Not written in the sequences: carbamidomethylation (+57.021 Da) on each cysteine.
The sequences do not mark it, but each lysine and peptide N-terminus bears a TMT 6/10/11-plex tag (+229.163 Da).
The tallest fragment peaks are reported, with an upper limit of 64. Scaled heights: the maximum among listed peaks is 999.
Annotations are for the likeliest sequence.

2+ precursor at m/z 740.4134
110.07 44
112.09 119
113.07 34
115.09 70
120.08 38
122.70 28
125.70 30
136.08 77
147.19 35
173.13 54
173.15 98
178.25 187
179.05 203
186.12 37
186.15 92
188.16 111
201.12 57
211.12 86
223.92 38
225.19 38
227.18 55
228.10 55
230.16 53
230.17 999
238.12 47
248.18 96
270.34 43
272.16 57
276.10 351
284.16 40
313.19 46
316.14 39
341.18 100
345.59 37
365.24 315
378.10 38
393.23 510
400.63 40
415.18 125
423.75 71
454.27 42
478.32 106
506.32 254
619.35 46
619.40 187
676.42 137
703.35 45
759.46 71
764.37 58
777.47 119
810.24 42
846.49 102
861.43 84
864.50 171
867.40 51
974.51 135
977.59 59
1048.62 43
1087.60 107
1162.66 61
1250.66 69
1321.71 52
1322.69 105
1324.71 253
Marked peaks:
- 179.05: y1
- 276.10: y2
- 703.35: y6
- 861.43: y8
- 974.51: y9
- 1087.60: y10
- 393.23: b1
- 506.32: b2
- 619.40: b3
- 676.42: b4
- 777.47: b5
- 864.50: b6
- 977.59: b7
- 1048.62: b8
- 415.18: y3-NH3
- 759.46: b5-H2O
- 846.49: b6-H2O
- 365.24: a1
- 478.32: a2
- 173.13: internal SL-CO
- 201.12: internal SL
- 227.18: internal LL
- 272.16: internal LGT
- 112.09: imm R-NH3
- 136.08: imm Y
- 230.17: intact tag
Proposed peptide: YLLGTSLARPC - 0.99
Formula: C63[13C]4H111N16[15N]O18S
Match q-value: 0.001
Protein match: Argininosuccinate synthase (ASS1, P00966)
Residues: 87-97
Termini: one end was not made by the enzyme
Residues the ladder does not order: none

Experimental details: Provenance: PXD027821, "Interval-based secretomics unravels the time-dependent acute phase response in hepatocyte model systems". Taxon: Homo sapiens. Conditions of this sample: material: secretome (cell culture supernatant). Proteins were cut into peptides with trypsin. The data come from Q Exactive.